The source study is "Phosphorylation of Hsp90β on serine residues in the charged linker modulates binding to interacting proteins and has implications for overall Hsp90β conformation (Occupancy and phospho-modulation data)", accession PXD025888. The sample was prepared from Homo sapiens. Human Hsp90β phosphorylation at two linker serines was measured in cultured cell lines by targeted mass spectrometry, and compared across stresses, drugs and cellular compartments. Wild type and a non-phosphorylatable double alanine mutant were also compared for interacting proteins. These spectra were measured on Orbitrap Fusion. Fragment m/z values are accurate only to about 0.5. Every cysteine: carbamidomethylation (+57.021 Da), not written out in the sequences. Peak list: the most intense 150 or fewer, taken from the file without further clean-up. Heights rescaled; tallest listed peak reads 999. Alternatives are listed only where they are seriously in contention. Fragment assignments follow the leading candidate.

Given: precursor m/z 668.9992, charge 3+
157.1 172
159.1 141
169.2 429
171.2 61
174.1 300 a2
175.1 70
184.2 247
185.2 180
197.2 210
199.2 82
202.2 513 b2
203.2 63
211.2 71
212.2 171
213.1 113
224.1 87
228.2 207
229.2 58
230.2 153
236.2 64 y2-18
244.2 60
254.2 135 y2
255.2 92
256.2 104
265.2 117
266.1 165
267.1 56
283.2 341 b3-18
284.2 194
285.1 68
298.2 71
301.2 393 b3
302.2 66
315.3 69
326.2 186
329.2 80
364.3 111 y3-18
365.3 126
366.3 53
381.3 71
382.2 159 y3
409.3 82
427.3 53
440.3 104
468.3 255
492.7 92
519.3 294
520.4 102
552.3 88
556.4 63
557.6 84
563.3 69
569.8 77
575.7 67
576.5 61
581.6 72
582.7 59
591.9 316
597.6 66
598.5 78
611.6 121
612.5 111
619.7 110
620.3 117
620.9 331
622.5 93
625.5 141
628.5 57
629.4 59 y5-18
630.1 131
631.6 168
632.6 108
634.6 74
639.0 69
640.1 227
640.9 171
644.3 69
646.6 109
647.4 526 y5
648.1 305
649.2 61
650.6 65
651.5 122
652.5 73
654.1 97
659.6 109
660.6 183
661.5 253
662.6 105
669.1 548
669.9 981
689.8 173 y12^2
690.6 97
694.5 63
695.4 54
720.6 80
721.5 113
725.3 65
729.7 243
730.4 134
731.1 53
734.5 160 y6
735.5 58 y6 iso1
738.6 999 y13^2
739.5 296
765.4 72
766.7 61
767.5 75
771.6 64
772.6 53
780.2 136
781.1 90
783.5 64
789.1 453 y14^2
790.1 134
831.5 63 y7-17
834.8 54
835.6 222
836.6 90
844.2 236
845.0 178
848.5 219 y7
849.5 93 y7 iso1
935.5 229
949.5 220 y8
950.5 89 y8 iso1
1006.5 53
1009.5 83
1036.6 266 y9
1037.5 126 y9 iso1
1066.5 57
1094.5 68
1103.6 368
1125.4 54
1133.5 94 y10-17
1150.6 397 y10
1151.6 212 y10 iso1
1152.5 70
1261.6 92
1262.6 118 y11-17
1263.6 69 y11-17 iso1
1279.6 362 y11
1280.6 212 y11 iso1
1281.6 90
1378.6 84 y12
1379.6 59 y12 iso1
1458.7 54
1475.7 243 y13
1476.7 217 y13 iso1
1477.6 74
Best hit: NSVQTPVENSTNSQHQVK[+8.0142], secure, 99%
Modified residues: a heavy SILAC label on K18; Elemental formula: C75[13C]6H133N25[15N]2O32; Theoretical neutral mass: 2003.9752 Da; Mass error: +0.3 ppm; Bond coverage: 14 of 17; Observed mass: 2003.976 Da; Order not shown by the fragments: N1-S2, Q14-H15, V17-K18